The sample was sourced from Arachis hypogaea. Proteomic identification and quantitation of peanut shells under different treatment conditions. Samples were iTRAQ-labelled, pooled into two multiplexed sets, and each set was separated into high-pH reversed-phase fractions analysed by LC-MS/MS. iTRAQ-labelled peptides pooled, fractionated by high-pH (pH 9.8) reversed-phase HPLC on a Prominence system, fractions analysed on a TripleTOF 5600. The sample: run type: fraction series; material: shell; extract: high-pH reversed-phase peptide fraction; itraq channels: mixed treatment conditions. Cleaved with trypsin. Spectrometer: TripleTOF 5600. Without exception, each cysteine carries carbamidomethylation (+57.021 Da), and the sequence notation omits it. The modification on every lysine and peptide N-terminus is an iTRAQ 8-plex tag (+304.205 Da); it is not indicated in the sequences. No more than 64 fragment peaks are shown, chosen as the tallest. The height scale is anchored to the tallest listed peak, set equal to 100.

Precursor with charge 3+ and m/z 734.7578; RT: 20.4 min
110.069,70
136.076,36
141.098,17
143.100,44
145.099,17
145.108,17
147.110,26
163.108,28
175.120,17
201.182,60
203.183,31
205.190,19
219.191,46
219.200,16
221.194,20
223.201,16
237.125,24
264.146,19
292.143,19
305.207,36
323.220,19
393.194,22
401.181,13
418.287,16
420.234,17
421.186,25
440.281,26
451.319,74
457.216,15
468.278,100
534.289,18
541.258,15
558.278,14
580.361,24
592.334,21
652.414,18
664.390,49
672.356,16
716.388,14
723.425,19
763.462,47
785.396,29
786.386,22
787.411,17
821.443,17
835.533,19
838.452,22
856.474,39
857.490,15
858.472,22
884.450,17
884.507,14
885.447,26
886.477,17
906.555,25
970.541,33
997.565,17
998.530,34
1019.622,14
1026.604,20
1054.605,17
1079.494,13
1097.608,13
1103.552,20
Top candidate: YPVVPGHEIAGVVEK (0.99)
PTMs: only the fixed ones
Molecular formula: C88[13C]14H164N24[15N]2O27
Error: -7.0 ppm
Intensity explained: 36%
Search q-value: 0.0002
Source protein: Enoyl reductase (ER) domain-containing protein (Ahy_B03g063325, A0A444ZWU7)
Neutral mass: 2201.252 Da
Residues the ladder does not order: P2-V3, P5-H7, G11-V13
Ion assignments: 110.069 is immonium H; 136.076 is immonium Y; 292.143 is internal PGH; 421.186 is internal PGHE; 440.281 is a1; 451.319 is y1; 468.278 is b1; 580.361 is y2; 592.334 is b8²⁺; 664.390 is b3; 763.462 is b4; 835.533 is y5; 906.555 is y6; 1019.622 is y7; 1026.604 is a7; 1054.605 is b7